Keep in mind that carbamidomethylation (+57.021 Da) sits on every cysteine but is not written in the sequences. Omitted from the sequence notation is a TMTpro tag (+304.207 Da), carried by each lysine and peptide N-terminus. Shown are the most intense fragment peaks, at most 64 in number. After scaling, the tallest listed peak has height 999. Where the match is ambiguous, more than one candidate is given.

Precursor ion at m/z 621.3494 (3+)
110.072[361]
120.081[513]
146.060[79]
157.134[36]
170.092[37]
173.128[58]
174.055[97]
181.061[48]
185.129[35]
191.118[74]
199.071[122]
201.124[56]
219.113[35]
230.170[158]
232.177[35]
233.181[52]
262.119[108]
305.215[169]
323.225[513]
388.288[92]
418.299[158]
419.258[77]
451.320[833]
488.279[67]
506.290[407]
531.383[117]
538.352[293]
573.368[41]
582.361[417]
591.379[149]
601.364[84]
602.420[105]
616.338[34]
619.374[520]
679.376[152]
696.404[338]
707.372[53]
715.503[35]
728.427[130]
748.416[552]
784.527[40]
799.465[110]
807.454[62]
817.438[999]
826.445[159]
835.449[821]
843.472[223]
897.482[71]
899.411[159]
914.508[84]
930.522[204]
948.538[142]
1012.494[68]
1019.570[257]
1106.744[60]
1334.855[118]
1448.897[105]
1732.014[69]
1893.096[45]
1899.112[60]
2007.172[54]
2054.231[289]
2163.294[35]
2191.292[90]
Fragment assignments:
  451.320 y1 +K
  582.361 y2 +M
  696.404 y3 +N
  843.472 y4 +F
  914.508 y5 +A
  419.258 b1 +N
  506.290 b2 +S
  619.374 b3 +L
  748.416 b4 +E
  835.449 b5 +S
  948.538 b6 +L
  1019.570 b7 +A
  679.376 y3-NH3
  826.445 y4-NH3
  897.482 y5-NH3
  488.279 b2-H2O
  601.364 b3-H2O
  817.438 b5-H2O
  930.522 b6-H2O
  591.379 a3
  807.454 a5
  157.134 internal LA-CO
  173.128 internal SL-CO
  185.129 internal LA
  191.118 internal AF-CO
  201.124 internal SL
  219.113 internal AF
  262.119 internal FN
  120.081 imm F
  305.215 tag ion
Ranked matches:
1. NSLESLAFNMK, probability 99%
PTMs: only the fixed ones
Molecular formula: C70[13C]14H138N16[15N]4O24S
Monoisotopic mass: 1861.0265 Da
Protein: Heat shock cognate 71 kDa protein-like (LOC103059585, A0A9F2WEE5)
Species: Python bivittatus
Measured neutral mass: 1861.026 Da
Residues whose order the peaks leave open: none

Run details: Organism: Python bivittatus. Recorded for this sample: material: heart ventricle tissue; mixed: pooled feeding timepoints (TMT multiplex). The protease used was trypsin. Instrument of acquisition: Q Exactive HF-X. Peaks come from MaxQuant's processed lists, in which most multiply charged fragments are given as 1+.